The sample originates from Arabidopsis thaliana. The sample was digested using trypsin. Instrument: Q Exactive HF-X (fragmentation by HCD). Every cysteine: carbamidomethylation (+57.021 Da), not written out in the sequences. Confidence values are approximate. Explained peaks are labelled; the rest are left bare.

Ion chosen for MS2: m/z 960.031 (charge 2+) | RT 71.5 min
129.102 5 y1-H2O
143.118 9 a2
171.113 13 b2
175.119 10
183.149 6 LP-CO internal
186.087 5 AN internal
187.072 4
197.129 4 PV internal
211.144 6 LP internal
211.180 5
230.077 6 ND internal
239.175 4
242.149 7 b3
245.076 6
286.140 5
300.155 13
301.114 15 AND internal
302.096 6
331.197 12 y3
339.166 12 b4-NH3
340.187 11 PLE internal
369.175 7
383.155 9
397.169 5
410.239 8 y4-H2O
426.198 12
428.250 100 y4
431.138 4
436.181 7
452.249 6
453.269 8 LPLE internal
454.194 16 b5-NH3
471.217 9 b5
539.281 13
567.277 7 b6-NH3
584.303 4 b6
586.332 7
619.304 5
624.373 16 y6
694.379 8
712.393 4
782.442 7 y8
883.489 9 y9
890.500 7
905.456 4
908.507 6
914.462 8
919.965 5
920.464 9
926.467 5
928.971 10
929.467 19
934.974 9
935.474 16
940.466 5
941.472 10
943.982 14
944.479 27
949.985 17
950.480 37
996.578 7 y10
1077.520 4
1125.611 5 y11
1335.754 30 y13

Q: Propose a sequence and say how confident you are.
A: {"GLANDLPLELTGTPVPPSK": "99%"}

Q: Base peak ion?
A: The peak at m/z 428.250 is y4: the last 4 residues (PPSK), charge 1+.

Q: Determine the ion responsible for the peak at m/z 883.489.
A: Ion y9 is the peak at m/z 883.489: the last 9 residues (TGTPVPPSK), charge 1+.

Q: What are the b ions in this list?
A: b2, b3, b5 and b6.